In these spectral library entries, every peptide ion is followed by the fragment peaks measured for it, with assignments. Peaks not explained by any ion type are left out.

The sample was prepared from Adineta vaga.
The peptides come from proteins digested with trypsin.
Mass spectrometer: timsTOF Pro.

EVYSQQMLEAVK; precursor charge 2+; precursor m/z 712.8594
229.12;0.14(b2) 317.22;0.14(y3) 374.17;0.17(b3-H2O) 446.26;0.31(y4) 508.76;0.24(y9-NH3²⁺) 559.35;0.41(y5) 589.26;0.14(b5-H2O) 690.38;0.62(y6) 717.33;0.12(b6-H2O) 735.34;0.11(b6)
801.41;0.15(y7-NH3) 818.44;1.00(y7) 848.37;0.12(b7-H2O) 946.50;0.57(y8) 1016.52;0.14(y9-NH3) 1033.53;0.89(y9) 1196.60;0.59(y10) 1197.61;0.62(y10 13C)
How sure: 99%

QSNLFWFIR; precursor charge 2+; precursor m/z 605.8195
216.10;0.06(b2) 312.13;0.06(b3-H2O) 313.11;0.15(b3-NH3) 418.25;0.05(y3-NH3) 426.20;0.21(b4-NH3) 435.28;0.16(y3) 596.82;0.63(precursor-H2O²⁺) 621.35;0.96(y4) 751.39;0.05(y5-NH3) 759.35;0.09(b6-NH3)
768.42;1.00(y5) 881.50;0.26(y6) 995.55;0.23(y7) 1065.56;0.05(y8-NH3) 1082.58;0.20(y8)
How sure: 99%